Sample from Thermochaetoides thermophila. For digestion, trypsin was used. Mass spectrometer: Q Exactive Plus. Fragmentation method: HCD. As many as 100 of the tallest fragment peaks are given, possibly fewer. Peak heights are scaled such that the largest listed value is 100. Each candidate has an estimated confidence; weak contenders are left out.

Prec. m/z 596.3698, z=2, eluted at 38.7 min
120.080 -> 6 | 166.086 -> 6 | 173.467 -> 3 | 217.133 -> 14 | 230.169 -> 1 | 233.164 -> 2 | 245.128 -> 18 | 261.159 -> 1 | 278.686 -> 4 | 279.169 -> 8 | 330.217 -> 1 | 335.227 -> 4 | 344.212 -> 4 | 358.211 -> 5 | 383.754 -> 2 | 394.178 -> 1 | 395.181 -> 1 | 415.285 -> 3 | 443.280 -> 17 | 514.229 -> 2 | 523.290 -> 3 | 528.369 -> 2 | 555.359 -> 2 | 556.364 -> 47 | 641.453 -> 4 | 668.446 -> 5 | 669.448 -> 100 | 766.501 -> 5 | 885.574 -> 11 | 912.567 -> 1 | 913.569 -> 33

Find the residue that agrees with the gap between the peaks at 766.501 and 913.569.
Spacing 147.068 -> phenylalanine (F), residue mass 147.068.

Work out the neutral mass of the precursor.
Take the m/z, subtract 1.00728, multiply what remains by 2, and you get 1190.725 Da.

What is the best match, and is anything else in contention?
[+229.1629]-NVLLPFLF (99%)

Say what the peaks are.
166.086 -> y_1, 279.169 -> y_2, 523.290 -> y_4, 344.212 -> b_1, 443.280 -> b_2, 556.364 -> b_3, 669.448 -> b_4, 766.501 -> b_5, 913.569 -> b_6, 261.159 -> y_2-H2O, 415.285 -> a_2, 528.369 -> a_3, 641.453 -> a_4, 885.574 -> a_6, 217.133 -> int(PF-CO), 245.128 -> int(PF), 358.211 -> int(LPF), 120.080 -> imm F, 230.169 -> intact tag

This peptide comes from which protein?
Aminopeptidase (CTHT_0020550, G0S3C8, Chaetomium thermophilum), residues 754 to 761.

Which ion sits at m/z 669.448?
Peak at m/z 669.448, assigned b_4: the first 4 residues (NVLL), charge 1+.

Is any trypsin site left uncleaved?
No missed cleavages.